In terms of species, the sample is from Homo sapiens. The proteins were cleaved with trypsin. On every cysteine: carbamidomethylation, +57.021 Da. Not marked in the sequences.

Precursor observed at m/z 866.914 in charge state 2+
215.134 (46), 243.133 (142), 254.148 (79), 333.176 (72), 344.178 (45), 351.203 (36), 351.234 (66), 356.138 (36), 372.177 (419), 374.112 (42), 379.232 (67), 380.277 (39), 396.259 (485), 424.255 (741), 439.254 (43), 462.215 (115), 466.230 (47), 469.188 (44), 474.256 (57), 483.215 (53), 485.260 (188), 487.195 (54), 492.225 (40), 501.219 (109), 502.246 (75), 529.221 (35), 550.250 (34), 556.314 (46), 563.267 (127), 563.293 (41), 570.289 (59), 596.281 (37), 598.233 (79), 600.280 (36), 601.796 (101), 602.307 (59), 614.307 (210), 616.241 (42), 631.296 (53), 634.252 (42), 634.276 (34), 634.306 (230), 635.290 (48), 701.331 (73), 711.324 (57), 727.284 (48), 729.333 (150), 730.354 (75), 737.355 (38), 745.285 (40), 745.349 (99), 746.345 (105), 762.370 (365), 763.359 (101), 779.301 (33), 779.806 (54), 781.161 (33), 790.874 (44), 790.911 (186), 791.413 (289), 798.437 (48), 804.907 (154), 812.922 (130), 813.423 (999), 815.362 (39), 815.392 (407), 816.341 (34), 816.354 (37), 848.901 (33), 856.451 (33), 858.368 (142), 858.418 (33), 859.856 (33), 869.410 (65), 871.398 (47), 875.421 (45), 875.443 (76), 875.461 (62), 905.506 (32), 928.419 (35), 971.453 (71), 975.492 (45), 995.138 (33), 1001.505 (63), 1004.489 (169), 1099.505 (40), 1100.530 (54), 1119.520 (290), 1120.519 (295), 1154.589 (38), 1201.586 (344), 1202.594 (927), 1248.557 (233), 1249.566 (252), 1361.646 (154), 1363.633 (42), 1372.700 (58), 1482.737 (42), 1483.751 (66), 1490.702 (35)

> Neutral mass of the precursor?
Multiplying (m/z − 1.00728) by 2 gives a neutral mass of 1731.813 Da.

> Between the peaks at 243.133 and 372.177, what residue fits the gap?
Observed difference: 129.044. Matching residue: glutamate (E). Residue mass: 129.043.

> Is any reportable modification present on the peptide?
No modifications to list.

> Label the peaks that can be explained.
243.133 -> b2, 333.176 -> y3, 344.178 -> a3, 372.177 -> b3, 462.215 -> y4, 485.260 -> b4, 501.219 -> int EELE, 563.267 -> y5, 614.307 -> b5, 634.306 -> y6, 701.331 -> a6, 711.324 -> b6-H2O, 729.333 -> b6, 745.349 -> y7-NH3, 762.370 -> y7, 858.368 -> b7, 858.418 -> y8-NH3, 875.443 -> y8, 971.453 -> b8, 1004.489 -> y9, 1099.505 -> b9, 1119.520 -> y10, 1120.519 -> y10 iso1, 1248.557 -> y11, 1249.566 -> y11 iso1, 1361.646 -> y12, 1490.702 -> y13

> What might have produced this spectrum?
LEELEDELQATEDAK, 99%